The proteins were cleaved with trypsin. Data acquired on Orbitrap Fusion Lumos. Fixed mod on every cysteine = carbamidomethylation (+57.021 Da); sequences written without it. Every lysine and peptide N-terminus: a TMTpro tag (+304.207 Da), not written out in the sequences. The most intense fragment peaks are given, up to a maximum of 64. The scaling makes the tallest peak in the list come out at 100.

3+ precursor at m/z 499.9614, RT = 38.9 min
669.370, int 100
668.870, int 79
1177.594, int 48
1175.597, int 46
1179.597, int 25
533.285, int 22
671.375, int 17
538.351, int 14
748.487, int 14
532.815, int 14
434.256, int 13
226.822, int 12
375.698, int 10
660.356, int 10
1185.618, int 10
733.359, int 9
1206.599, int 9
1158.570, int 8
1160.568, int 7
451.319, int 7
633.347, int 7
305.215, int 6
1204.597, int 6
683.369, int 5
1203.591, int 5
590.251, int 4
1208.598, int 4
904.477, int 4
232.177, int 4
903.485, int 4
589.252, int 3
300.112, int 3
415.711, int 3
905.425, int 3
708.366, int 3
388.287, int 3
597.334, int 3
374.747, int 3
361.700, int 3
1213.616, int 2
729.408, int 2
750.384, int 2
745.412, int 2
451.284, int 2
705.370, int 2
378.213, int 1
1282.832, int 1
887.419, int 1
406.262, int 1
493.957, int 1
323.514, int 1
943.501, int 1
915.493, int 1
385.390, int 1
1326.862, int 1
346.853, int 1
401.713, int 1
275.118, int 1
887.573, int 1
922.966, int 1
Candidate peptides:
#1 ECRPLSK | 80%
#2 none of these | 20%
Measured neutral mass: 1496.862 Da
Peaks accounted for: 305.215 -> tag ion | 374.747 -> y4++ | 375.698 -> b3++ | 406.262 -> a1+ | 415.711 -> b4-NH3++ | 434.256 -> b1+ | 451.319 -> y1+ | 493.957 -> precursor-H2O+++ | 532.815 -> y6++ | 538.351 -> y2+ | 733.359 -> b3-NH3+ | 748.487 -> y4+ | 750.384 -> b3+ | 943.501 -> b5-NH3+